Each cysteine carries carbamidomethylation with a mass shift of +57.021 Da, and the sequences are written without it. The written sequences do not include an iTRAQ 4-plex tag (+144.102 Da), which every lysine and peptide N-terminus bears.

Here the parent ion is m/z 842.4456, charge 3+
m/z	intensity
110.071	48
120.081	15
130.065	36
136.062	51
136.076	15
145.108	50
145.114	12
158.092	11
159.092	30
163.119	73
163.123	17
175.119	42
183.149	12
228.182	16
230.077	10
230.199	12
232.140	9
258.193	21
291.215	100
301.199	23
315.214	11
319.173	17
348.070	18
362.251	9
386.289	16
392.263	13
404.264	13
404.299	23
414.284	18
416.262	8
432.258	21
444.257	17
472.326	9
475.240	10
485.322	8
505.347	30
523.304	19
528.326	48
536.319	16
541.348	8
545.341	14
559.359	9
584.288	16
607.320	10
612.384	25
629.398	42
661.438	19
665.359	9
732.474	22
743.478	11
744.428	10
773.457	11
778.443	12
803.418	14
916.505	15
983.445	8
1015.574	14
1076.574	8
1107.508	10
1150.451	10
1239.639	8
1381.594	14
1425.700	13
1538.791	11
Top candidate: SSILLDVKPWDDETDMTK, 0.99
Calculated monoisotopic mass: 2524.3096 Da
Mass error: +2.1 ppm
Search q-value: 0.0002
Precursor neutral mass: 2524.315 Da
Residues whose order the peaks leave open: L5-D6, V7-K8, P9-D11, D12-D15
Annotation: 145.11 intact tag; 159.09 imm(W); 232.14 b1; 291.22 y1; 319.17 b2; 392.26 y2; 404.26 a3; 432.26 b3; 523.30 y3; 545.34 b4; 612.38 b9-18(2+); 773.46 b6; 983.45 y7; 1381.59 y10

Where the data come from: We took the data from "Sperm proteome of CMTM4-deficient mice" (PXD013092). Sample origin: Mus musculus. Conditions of this sample: material: sperm; itraq mix: Cmtm4 knockout and wild type. Cleavage enzyme: trypsin. The mass spectrometer used for acquisition was Q Exactive.